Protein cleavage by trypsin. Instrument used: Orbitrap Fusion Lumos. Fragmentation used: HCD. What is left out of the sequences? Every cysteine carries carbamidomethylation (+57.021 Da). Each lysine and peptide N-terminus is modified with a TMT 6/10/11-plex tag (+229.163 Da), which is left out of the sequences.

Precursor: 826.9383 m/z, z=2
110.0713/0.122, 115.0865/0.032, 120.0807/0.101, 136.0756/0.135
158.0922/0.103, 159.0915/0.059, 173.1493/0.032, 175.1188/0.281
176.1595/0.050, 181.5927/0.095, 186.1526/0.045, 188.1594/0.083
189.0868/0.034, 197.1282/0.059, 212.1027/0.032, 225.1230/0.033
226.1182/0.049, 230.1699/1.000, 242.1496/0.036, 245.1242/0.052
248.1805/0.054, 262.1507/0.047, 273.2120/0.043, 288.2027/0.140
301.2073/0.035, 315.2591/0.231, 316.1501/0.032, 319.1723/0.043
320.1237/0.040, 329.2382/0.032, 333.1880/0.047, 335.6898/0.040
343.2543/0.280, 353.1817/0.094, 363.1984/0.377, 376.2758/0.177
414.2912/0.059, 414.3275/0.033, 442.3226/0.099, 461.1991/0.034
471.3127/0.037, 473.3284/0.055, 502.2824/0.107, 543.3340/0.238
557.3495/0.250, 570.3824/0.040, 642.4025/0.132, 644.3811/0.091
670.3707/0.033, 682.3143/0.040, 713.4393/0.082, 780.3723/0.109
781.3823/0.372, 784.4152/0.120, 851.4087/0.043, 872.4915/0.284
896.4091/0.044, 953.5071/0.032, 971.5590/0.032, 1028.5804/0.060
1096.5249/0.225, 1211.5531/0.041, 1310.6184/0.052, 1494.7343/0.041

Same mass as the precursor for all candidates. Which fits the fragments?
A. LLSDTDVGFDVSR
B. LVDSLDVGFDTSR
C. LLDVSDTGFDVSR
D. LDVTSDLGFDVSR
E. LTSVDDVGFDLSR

B
Matched b and y ion counts: 4 for A, 16 for B, 7 for C, 6 for D and 4 for E.

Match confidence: firm
Identified fragments: immonium F (120.0807), y1-NH3 (158.0922), y1 (175.1188), internal TS (189.0868), whole tag (230.1699), y2-NH3 (245.1242), y2 (262.1507), a1 (315.2591), internal DSL (316.1501), internal GFD (320.1237), b1 (343.2543), y3 (363.1984), a2 (414.3275), b2 (442.3226), y4-NH3 (461.1991), b3 (557.3495), b4 (644.3811), y6 (682.3143), y7 (781.3823), b6 (872.4915), y8 (896.4091), b7 (971.5590), b8 (1028.5804), y10 (1096.5249), y11 (1211.5531), y12 (1310.6184)